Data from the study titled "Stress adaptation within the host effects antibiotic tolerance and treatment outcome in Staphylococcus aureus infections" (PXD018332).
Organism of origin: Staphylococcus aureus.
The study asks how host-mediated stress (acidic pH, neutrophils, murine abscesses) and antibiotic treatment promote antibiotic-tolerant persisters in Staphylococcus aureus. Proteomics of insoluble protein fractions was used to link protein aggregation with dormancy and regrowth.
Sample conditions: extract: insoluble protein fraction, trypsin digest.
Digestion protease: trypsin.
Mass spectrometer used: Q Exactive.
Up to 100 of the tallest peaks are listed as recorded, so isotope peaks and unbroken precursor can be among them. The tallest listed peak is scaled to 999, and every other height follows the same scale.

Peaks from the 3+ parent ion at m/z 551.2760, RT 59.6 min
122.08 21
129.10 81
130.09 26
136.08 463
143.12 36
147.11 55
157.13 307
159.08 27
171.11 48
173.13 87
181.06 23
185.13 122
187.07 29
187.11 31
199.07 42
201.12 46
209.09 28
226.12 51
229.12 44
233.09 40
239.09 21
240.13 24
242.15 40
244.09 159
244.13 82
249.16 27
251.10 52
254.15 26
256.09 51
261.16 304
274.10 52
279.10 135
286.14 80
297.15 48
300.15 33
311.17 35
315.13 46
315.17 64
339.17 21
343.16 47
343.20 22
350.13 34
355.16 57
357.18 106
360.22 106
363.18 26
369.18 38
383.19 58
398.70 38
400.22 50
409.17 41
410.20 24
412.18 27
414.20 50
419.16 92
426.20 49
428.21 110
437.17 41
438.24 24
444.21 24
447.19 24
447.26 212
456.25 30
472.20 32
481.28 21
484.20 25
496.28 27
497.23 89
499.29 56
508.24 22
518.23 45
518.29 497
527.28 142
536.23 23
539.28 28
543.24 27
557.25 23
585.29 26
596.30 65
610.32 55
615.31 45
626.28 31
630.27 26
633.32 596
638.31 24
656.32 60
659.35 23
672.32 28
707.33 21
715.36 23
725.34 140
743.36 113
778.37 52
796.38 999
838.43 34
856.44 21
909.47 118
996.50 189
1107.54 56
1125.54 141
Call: ALGDAVESIYDASVNK (99%)
PTMs: none
Molecular formula: C71H114N18O27
Calculated mass: 1650.8101 Da
Taxon: Staphylococcus aureus
Ion assignments: y1-H2O at 129.10 | y1-NH3 at 130.09 | imm Y at 136.08 | LG-CO internal at 143.12 | y1 at 147.11 | a2 at 157.13 | AS internal at 159.08 | LG internal at 171.11 | SI-CO internal at 173.13 | b2 at 185.13 | DA internal at 187.07 | SV internal at 187.11 | SI internal at 201.12 | VE internal at 229.12 | b3 at 242.15 | GDA internal at 244.09 | y2-NH3 at 244.13 | YD-CO internal at 251.10 | DAS-H2O internal at 256.09 | y2 at 261.16 | DAS internal at 274.10 | YD internal at 279.10 | LGD internal at 286.14 | AVE internal at 300.15 | b4-H2O at 339.17 | GDAV internal at 343.16 | y3-NH3 at 343.20 | YDA internal at 350.13 | b4 at 357.18 | y3 at 360.22 | y7++ at 398.70 | a5 at 400.22 | b5-H2O at 410.20 | b5 at 428.21 | YDAS internal at 437.17 | y4 at 447.26 | a6 at 499.29 | y5 at 518.29 | b6 at 527.28 | y6-H2O at 615.31 | y6 at 633.32 | b7-H2O at 638.31 | b7 at 656.32 | a8 at 715.36 | b8-H2O at 725.34 | b8 at 743.36 | y7-H2O at 778.37 | y7 at 796.38 | b9-H2O at 838.43 | b9 at 856.44 | y8 at 909.47 | y9 at 996.50 | y10-H2O at 1107.54 | y10 at 1125.54